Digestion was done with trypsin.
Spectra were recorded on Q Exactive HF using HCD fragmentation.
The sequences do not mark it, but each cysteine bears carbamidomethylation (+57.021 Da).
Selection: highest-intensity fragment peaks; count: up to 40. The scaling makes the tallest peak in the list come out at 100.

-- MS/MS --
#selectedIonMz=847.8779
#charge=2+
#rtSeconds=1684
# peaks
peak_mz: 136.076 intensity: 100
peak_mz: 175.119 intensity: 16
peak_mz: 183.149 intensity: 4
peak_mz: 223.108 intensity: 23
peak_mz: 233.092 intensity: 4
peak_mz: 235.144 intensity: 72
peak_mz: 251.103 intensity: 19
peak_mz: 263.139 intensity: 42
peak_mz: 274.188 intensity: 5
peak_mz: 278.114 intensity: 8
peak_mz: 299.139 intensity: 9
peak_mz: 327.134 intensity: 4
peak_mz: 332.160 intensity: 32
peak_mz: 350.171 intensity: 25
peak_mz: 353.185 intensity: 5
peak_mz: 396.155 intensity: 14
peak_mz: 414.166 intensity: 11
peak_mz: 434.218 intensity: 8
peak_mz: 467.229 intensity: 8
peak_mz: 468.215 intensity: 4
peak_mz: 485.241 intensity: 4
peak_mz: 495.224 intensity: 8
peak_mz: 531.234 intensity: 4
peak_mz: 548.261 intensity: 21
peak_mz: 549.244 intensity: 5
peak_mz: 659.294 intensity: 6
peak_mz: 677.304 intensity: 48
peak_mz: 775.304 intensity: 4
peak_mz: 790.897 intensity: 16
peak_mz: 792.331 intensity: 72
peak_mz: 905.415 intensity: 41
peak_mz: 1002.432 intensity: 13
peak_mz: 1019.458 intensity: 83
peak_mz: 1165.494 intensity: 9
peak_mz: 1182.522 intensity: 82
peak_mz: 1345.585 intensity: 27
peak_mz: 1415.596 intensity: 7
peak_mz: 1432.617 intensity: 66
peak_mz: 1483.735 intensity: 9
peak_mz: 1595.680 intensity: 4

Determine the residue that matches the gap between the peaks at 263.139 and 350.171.
The peaks are 87.032 apart, matching serine (S) with residue mass 87.032.

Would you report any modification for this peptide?
No, none.

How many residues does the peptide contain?
13 residues.

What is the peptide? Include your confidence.
VYSYYNLDENCVR (0.99)

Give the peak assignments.
136.076	Imm-Y
1019.458	y8
1182.522	y9
235.144	a2
792.331	y6
1432.617	y11
677.304	y5
263.139	b2
905.415	y7
332.160	b3-H2O
1345.585	y10
350.171	b3
223.108	YS-CO internal
548.261	y4
251.103	YS internal
175.119	y1
396.155	YSY-H2O internal
1002.432	y8-NH3
414.166	YSY internal
299.139	YY-CO internal
1165.494	y9-NH3
278.114	YN internal
495.224	b4-H2O
434.218	y3
1415.596	y11-NH3
659.294	y5-H2O
274.188	y2
775.304	y6-NH3
233.092	YS-H2O internal
327.134	YY internal
1595.680	y12
531.234	y4-NH3

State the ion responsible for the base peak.
The ion Imm-Y gives the peak at m/z 136.076; it corresponds to the immonium ion of tyrosine.